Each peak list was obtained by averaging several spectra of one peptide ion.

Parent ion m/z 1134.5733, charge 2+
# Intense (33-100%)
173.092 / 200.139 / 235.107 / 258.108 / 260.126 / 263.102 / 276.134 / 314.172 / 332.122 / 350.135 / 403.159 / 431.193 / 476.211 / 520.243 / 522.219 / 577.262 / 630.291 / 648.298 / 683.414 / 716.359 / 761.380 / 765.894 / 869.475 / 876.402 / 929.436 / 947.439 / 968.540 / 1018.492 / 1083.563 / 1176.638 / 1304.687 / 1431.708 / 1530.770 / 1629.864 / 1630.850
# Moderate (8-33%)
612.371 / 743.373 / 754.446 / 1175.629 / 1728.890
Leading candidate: TAFQEALDAAGDKLVVVDFSAT (0.99)
PTMs: none | Chemical formula: C101H158N24O35 | Theoretical neutral mass: 2267.1321 Da | Intensity explained: 81% | Bonds covered: 11 of 21 | From protein: Thioredoxin (TXN, P10599) | Order not fixed by the main ion series: T1-A2, F3-E5, G11-L14, D18-T22
Fragment matches: 1530.770 is b15 | 276.134 is internal FQ | 1431.708 is b14 | 648.298 is b6 | 173.092 is b2 | 260.126 is y3-H2O | 1630.850 is b16 isotope | 332.122 is internal DFS-H2O | 1018.492 is b10 | 876.402 is b8 | 761.380 is b7 | 577.262 is b5 | 1629.864 is b16 | 947.439 is b9 | 314.172 is internal EAL | 716.359 is b14 2+ | 522.219 is y5-H2O | 235.107 is internal FS | 350.135 is internal DFS | 765.894 is b15 2+ | 263.102 is internal DF | 431.193 is b4-NH3 | 1176.638 is y11-H2O isotope | 476.211 is internal AFQE | 929.436 is b9-H2O | 258.108 is internal QE | 630.291 is b6-H2O | 1304.687 is y13-NH3 | 1175.629 is y11-H2O | 1728.890 is b17 | 743.373 is b7-H2O

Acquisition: This one is from Homo sapiens. Fragmentation technique: HCD.